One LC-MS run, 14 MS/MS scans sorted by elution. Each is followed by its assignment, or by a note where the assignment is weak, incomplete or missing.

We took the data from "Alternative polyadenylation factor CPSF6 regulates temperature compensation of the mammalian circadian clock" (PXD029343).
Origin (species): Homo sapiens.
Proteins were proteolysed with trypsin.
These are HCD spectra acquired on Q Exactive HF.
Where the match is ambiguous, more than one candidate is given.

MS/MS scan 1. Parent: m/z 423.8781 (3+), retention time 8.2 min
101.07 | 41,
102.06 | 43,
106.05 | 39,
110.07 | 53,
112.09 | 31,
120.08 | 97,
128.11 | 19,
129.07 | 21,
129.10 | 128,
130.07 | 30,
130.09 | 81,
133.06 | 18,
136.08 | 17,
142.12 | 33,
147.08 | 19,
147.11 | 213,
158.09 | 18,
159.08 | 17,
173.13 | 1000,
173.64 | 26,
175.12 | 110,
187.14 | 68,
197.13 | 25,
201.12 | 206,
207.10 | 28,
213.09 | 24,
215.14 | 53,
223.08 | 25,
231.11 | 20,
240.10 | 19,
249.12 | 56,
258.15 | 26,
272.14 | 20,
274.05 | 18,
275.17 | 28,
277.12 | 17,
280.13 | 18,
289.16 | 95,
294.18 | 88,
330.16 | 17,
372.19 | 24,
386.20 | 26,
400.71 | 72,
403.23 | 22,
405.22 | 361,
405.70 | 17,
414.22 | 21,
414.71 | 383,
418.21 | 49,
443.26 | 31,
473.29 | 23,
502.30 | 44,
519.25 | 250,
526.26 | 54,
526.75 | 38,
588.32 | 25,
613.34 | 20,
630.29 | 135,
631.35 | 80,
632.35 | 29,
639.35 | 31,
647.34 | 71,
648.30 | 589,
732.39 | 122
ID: unidentified

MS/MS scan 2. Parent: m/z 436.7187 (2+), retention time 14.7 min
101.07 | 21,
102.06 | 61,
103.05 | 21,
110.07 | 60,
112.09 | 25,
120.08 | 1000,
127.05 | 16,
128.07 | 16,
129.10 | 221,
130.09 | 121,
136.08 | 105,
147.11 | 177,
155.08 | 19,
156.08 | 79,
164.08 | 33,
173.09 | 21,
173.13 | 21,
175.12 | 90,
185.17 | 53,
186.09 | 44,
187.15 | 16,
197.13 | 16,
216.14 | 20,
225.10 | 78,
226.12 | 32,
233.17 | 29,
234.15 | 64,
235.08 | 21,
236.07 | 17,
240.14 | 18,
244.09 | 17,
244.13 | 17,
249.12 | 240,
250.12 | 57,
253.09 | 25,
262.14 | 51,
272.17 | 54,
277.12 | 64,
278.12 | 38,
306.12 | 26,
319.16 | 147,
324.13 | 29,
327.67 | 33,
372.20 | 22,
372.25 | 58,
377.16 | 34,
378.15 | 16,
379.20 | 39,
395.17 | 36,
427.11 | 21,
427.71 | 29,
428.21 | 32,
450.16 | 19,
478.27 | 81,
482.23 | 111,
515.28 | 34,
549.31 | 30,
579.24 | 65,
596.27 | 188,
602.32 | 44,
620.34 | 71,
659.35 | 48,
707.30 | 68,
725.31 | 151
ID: N(+0.98)HAAPFSK
Confidence: 0.99
Peak identities: 120.08 imm F, 129.10 y1-H2O, 147.11 y1, 130.09 y1-NH3, 478.27 y4, 225.10 a2, 620.34 y6, 234.15 y2, 110.07 imm H, 379.20 y7 2+, 395.17 b4, 377.16 b4-H2O, 549.31 y5, 427.71 prec-H2O 2+, 324.13 b3, 306.12 b3-H2O, 253.09 b2, 235.08 b2-H2O, 216.14 y2-H2O, 240.14 internal AAP, 236.07 b2-NH3, 378.15 b4-NH3

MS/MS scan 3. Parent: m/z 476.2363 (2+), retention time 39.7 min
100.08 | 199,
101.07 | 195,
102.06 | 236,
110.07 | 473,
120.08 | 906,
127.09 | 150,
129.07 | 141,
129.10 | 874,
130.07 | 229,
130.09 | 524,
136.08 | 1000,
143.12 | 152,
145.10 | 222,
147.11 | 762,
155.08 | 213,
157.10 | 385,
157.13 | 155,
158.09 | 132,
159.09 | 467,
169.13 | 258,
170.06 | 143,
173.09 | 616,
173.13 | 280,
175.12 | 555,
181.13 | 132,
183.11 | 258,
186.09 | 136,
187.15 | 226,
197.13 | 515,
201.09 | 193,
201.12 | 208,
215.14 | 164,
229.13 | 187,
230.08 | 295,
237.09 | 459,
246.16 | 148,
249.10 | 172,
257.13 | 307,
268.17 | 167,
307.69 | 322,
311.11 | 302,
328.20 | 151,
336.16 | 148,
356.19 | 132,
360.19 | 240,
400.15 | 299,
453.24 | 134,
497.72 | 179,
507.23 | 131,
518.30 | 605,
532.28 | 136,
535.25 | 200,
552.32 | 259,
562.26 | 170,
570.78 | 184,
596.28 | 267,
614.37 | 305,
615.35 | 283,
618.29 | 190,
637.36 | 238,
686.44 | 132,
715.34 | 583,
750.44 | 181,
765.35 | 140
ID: VGAGAPVYM(+15.99)A
Confidence: 0.70
Other possibilities: none of these 0.30
Peak identities: 136.08 imm Y, 129.10 a2, 173.09 y2-CH4SO, 237.09 y2, 157.10 b2, 257.13 internal GAGA, 400.15 y3, 596.28 y5, 552.32 b7, 360.19 internal PVY, 268.17 internal APV, 328.20 a5, 336.16 y3-CH4SO, 186.09 internal GAG, 532.28 y5-CH4SO, 356.19 b5, 507.23 internal PVYM(+15.99)

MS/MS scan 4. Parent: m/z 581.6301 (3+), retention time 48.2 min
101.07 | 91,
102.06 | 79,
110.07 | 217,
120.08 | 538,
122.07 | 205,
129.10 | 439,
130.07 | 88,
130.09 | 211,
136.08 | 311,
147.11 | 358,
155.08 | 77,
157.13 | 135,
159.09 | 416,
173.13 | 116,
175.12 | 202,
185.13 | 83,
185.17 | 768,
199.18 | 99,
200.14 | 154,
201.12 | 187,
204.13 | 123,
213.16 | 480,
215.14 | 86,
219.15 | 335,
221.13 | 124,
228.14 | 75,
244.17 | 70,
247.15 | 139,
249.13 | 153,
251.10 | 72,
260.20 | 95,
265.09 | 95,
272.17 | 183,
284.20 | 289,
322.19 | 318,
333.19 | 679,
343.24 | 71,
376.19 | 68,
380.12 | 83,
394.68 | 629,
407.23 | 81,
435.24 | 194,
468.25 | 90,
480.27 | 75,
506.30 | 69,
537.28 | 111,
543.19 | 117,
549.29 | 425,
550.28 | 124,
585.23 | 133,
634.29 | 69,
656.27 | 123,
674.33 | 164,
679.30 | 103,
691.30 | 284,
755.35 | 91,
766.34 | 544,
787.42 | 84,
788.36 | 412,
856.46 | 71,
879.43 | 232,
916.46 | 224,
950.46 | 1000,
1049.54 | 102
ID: TSIVQAAAGGVPGGGSNN(+0.98)GK
Confidence: 0.80
Other possibilities: TSIVQAAAGGVPGGGSN(+0.98)NGK 0.05; none of these 0.15
Localization is not certain.
Peak identities, assuming the first: 394.68 y9 2+, 129.10 y1-H2O, 788.36 y9, 147.11 y1, 691.30 y8, 130.09 y1-NH3, 204.13 y2, 101.07 imm Q, 856.46 b10, 634.29 y7

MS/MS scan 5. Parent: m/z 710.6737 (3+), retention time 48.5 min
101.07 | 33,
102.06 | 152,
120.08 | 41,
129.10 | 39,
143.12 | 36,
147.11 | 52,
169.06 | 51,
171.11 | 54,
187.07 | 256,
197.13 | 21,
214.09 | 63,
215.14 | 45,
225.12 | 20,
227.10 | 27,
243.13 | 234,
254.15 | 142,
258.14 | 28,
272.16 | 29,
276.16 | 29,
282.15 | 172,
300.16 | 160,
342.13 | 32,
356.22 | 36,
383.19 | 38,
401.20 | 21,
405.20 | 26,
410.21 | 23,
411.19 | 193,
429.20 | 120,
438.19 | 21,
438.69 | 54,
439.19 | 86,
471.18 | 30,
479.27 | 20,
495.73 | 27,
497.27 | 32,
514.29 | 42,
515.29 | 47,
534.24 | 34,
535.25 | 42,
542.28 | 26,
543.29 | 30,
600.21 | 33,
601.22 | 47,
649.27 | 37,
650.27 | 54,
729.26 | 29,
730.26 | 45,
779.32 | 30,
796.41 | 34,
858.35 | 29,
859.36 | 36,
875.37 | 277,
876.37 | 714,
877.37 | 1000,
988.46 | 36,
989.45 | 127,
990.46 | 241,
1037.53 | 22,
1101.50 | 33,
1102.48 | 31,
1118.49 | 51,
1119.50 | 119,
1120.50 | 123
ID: FM(+15.99)QDPSLVGHTGLDNPEQK isolated at M+1
Confidence: 0.30
Other possibilities: FM(+15.99)QDPSLVGHTGLDNPEQ(+0.98)K 0.05; none of these 0.65
Either deamidation, or the instrument picked a heavier isotope.
Peak identities, assuming the first: 102.06 imm E, 147.11 y1, 120.08 imm F, 129.10 y1-H2O, 796.41 y15 2+, 101.07 imm Q, 258.14 y2-NH3

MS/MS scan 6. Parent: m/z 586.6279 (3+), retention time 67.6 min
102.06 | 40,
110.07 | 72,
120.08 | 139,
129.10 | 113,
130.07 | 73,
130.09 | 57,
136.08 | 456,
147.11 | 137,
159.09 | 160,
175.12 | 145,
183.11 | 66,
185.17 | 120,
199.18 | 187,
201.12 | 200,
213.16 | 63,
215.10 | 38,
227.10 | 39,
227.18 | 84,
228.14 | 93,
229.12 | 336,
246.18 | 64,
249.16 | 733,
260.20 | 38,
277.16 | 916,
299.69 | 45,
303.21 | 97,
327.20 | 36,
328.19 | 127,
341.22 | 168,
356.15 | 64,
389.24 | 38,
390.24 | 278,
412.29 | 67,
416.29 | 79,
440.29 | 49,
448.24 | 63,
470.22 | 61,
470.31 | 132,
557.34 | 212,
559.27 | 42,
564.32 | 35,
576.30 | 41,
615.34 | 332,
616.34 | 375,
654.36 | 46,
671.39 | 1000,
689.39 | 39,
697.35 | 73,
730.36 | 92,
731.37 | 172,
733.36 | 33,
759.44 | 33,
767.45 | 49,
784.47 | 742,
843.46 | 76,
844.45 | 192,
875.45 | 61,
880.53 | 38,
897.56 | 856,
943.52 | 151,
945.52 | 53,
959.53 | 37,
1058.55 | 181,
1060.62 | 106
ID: HFNALGGWGELQN(+0.98)SVK
Confidence: 0.85
Other possibilities: none of these 0.15
Peak identities: 159.09 imm W, 120.08 imm F, 147.11 y1, 129.10 y1-H2O, 697.35 b7, 110.07 imm H, 246.18 y2, 448.24 y4, 875.45 y8, 470.22 b4, 130.09 y1-NH3, 559.27 y5-NH3, 576.30 y5, 102.06 imm E, 689.39 y6

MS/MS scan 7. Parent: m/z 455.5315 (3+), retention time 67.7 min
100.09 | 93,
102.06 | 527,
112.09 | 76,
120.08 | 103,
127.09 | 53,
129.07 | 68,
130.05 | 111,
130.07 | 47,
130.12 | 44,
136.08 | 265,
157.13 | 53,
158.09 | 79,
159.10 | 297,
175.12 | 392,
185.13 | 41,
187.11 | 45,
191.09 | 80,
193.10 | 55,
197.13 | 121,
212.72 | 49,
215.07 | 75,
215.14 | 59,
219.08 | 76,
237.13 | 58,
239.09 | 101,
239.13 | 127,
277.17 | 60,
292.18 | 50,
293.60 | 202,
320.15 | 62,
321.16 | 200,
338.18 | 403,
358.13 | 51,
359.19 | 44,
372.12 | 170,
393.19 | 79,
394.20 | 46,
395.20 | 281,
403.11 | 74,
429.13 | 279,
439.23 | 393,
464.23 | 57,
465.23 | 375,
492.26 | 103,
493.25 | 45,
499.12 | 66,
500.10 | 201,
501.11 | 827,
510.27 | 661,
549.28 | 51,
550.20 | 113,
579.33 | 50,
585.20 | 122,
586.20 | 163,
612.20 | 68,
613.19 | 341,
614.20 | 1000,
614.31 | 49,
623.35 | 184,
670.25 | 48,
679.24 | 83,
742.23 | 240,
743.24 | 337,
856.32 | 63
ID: M(+15.99)ALDIEIATYR with an iron(III) ion in place of three protons (+52.911 Da); the site is not settled
Confidence: 0.90
Peak identities: 510.27 y4, 102.06 imm E, 338.18 y2, 439.23 y3, 175.12 y1, 613.19 b5, 136.08 imm Y, 742.23 b6, 500.10 b4, 321.16 y2-NH3, 623.35 y5, 585.20 a5, 492.26 y4-H2O, 191.09 a2, 158.09 y1-NH3, 219.08 b2, 112.09 imm R-NH3

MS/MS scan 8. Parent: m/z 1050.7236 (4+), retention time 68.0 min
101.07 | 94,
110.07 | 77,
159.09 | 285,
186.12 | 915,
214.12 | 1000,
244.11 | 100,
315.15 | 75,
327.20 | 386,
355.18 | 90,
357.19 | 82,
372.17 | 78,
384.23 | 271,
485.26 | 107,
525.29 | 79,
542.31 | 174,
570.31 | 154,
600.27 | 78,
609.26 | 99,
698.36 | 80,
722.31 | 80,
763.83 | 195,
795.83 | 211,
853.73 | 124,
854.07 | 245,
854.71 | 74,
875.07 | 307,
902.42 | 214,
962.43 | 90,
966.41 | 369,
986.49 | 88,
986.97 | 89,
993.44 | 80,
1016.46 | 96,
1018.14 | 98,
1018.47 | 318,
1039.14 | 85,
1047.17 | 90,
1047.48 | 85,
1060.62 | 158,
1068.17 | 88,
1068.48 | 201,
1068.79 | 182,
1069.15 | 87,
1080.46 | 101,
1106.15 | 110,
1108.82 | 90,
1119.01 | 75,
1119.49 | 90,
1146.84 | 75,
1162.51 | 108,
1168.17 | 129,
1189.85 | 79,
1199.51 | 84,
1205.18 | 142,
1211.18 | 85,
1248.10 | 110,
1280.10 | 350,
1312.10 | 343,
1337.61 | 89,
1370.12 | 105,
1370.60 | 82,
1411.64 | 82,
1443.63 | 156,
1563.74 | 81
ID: NVLGWQDANSTEFDPTTSHPVVVDM(+15.99)PEHNPGQM(+31.99)GGTMR
Confidence: 0.20
Other possibilities: NVLGWQDANSTEFDPTTSHPVVVDM(+15.99)PEHNPGQMGGTM(+31.99)R 0.15; none of these 0.65
Localization is not certain.
Peak identities, assuming the first: 214.12 b2, 186.12 a2, 327.20 b3, 966.41 y9, 1280.10 y24-CH4SO 2+, 1312.10 y24 2+, 875.07 y24 3+, 159.09 imm W, 384.23 b4, 795.83 y14 2+, 1068.48 b10-NH3, 763.83 y14-CH4SO 2+, 542.31 a5, 1443.63 y13, 570.31 b5, 1168.17 y32 3+, 1106.15 y30 3+, 1248.10 b23 2+, 1162.51 y21 2+, 1370.12 b25-H2O 2+, 1080.46 y10, 244.11 internal GW, 609.26 y11 2+, 101.07 imm Q, 962.43 y26 3+, 1039.14 y28 3+, 1199.51 y11-H2O, 1370.60 b25-NH3 2+, 357.19 internal LGW, 722.31 y13 2+, 698.36 b6, 993.44 y18-NH3 2+, 372.17 internal GWQ, 110.07 imm H, 1119.01 y20 2+, 315.15 internal WQ

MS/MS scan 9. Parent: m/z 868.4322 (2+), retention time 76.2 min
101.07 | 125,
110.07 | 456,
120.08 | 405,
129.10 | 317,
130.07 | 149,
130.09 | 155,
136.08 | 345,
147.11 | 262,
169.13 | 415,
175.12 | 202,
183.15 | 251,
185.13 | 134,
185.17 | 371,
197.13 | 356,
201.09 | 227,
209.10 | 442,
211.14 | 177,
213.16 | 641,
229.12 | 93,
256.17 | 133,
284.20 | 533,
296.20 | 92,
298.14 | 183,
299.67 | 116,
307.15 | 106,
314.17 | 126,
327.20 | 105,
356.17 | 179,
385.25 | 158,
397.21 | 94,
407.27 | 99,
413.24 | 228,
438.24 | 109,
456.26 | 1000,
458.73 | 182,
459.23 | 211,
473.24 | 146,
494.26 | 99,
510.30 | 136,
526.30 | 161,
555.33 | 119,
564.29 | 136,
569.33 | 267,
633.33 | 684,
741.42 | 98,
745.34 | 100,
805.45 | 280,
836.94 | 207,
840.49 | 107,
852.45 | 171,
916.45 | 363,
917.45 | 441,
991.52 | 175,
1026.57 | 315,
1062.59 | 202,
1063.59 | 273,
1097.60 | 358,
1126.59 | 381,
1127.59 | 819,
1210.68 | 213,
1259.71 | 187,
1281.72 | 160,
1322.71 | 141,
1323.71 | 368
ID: AHFQNFPN(+0.98)GVTDFIK
Confidence: 0.40
Other possibilities: none of these 0.60
Peak identities: 110.07 imm H, 209.10 b2, 120.08 imm F, 129.10 y1-H2O, 147.11 y1, 356.17 b3, 991.52 y9, 130.09 y1-NH3, 101.07 imm Q, 745.34 b6, 407.27 y3

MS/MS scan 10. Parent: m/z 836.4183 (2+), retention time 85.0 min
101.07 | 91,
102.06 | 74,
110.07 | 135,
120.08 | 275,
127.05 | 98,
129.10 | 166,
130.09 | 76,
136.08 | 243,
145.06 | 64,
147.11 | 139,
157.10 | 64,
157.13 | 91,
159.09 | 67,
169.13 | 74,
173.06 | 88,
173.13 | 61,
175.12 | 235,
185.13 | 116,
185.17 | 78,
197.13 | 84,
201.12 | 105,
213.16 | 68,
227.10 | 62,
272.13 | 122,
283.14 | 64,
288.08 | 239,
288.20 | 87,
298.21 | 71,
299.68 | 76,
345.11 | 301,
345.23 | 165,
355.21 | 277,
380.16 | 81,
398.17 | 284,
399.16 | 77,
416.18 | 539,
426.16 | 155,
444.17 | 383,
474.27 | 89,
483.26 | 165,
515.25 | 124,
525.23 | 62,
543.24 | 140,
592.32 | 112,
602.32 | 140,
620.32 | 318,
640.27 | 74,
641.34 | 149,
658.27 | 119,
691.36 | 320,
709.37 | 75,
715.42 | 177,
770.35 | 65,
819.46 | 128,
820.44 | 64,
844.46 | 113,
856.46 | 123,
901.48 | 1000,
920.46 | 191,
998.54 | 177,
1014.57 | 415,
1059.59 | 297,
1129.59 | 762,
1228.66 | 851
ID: N(+0.98)GDGVVDIGELQEGLR
Confidence: 0.99
Peak identities: 901.48 y8, 1228.66 y11, 1129.59 y10, 416.18 a5, 1014.57 y9, 444.17 b5, 345.11 b4, 288.08 b3, 175.12 y1, 715.42 y6, 129.10 internal GV-CO, 345.23 y3, 426.16 b5-H2O, 602.32 y5, 543.24 b6, 515.25 a6, 272.13 internal DGV, 658.27 b7, 844.46 y7, 101.07 imm Q, 474.27 y4, 173.06 b2, 288.20 y2, 102.06 imm E, 640.27 b7-H2O, 145.06 a2, 157.10 internal GV, 525.23 b6-H2O

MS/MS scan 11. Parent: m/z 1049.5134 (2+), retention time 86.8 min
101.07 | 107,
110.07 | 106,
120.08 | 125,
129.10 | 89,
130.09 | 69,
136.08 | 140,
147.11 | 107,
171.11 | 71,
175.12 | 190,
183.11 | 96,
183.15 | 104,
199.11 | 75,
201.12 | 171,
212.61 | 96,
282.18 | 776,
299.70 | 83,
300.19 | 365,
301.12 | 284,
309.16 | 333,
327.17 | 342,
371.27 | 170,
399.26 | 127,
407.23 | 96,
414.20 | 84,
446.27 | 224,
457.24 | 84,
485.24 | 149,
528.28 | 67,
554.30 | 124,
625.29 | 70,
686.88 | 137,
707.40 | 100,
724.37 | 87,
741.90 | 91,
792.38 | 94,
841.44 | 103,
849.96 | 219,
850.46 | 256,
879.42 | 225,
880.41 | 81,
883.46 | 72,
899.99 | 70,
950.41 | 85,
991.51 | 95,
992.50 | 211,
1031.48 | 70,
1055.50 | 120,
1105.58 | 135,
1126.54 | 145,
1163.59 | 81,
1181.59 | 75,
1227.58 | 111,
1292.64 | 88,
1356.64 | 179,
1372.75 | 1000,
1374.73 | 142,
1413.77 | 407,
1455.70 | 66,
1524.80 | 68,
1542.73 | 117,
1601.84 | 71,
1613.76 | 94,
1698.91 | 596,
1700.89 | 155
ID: N(+0.98)GQLAASVETAGDSELFLM(+15.99)K
Confidence: 0.98
Peak identities: 301.12 b3, 1356.64 y12, 485.24 b5, 1126.54 y10, 120.08 imm F, 554.30 y4, 1055.50 y9, 1542.73 y14, 1227.58 y11, 101.07 imm Q, 147.11 y1, 407.23 y3, 991.51 y9-CH4SO, 1613.76 y15, 129.10 y1-H2O, 1292.64 y12-CH4SO, 724.37 b8-H2O, 414.20 b4, 457.24 a5, 883.46 y7, 625.29 b7-H2O, 130.09 y1-NH3, 1455.70 y13

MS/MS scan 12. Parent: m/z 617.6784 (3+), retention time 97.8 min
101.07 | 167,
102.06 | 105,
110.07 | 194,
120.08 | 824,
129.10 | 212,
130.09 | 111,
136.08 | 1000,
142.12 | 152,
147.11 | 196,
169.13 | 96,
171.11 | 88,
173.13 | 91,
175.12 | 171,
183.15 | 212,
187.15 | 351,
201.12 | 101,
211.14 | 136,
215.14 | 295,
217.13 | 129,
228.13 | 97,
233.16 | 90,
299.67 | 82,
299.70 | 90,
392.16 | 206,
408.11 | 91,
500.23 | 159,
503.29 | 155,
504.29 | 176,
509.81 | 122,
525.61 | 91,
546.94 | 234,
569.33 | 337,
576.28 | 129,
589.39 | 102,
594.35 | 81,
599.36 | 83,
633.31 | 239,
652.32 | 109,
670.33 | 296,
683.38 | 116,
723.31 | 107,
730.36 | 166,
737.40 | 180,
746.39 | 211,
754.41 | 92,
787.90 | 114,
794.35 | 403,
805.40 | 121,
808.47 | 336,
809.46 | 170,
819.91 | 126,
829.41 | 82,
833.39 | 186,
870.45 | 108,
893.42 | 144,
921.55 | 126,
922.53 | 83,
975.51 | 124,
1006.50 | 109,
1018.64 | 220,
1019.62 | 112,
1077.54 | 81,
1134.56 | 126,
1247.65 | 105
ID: LTVELAQ(+0.98)DLLANPPDLK
Confidence: 0.55
Other possibilities: LTVELAQDLLANPPDLK isolated at M+1 0.35
Either deamidation, or the instrument picked a heavier isotope.
Peak identities, assuming the first: 187.15 a2, 569.33 y5, 215.14 b2, 129.10 y1-H2O, 147.11 y1, 683.38 y6, 130.09 y1-NH3, 102.06 imm E, 754.41 y7

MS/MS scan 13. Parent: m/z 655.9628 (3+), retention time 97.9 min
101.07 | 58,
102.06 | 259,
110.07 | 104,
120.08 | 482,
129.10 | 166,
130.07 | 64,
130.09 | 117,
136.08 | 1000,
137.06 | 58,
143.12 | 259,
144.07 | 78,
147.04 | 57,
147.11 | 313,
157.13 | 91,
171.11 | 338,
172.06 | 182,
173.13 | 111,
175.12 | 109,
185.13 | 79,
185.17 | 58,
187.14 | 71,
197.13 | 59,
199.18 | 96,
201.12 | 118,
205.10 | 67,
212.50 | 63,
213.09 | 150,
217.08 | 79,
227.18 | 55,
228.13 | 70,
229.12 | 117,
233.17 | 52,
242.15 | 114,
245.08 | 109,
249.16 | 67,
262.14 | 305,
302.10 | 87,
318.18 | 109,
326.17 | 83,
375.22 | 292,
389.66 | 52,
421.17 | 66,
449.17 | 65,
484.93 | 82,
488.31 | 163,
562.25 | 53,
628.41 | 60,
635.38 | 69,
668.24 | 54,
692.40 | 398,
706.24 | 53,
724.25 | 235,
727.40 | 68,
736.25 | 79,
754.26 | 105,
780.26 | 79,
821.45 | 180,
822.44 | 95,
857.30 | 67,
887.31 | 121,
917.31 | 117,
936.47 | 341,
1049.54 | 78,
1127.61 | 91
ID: LGGSLADSYLDEGFLLDK + an iron(III) ion in place of three protons (+52.911 Da) (site open)
Confidence: 0.90
Peak identities: 136.08 imm Y, 120.08 imm F, 692.40 y6, 936.47 y8, 171.11 b2, 147.11 y1, 262.14 y2, 375.22 y3, 102.06 imm E, 143.12 a2, 821.45 y7, 129.10 y1-H2O, 488.31 y4, 201.12 internal SL, 229.12 internal LD, 130.09 y1-NH3, 173.13 internal SL-CO, 245.08 internal DE, 318.18 internal GFL, 754.26 b8, 199.18 internal LL-CO, 157.13 internal LA-CO, 302.10 internal DEG, 185.13 internal LA, 217.08 internal DE-CO, 736.25 b8-H2O, 1049.54 y9, 228.13 b3, 635.38 y5, 205.10 internal GF, 449.17 internal DEGF, 227.18 internal LL

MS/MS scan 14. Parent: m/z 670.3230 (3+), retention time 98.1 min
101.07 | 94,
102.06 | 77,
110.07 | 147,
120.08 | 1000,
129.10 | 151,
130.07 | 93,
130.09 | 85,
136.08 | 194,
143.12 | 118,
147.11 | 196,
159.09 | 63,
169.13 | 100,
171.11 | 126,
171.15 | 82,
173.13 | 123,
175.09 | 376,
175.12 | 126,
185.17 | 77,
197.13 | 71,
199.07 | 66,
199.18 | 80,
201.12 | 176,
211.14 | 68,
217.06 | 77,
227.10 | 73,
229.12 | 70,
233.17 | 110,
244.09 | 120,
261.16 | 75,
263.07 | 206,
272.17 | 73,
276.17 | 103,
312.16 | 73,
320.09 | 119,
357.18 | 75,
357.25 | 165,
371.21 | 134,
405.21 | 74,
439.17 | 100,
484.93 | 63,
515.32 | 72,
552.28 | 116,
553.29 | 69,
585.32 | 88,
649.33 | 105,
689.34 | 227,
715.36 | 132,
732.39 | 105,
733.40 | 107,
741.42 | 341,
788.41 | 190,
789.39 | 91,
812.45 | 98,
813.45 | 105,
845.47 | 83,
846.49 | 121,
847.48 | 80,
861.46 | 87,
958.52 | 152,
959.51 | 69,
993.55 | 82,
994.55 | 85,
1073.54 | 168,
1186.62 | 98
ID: M(+15.99)N(+0.98)GFIDQIDGIVHFETR
Confidence: 0.99
Peak identities: 120.08 imm F, 689.34 y5, 263.07 b2, 788.41 y6, 1073.54 y9, 958.52 y8, 110.07 imm H, 715.36 y12 2+, 175.12 y1, 320.09 b3, 552.28 y4, 649.33 y11-NH3 2+, 276.17 y2, 1186.62 y10, 101.07 imm Q, 102.06 imm E, 357.18 internal IDQ, 405.21 y3, 199.07 b2-CH4SO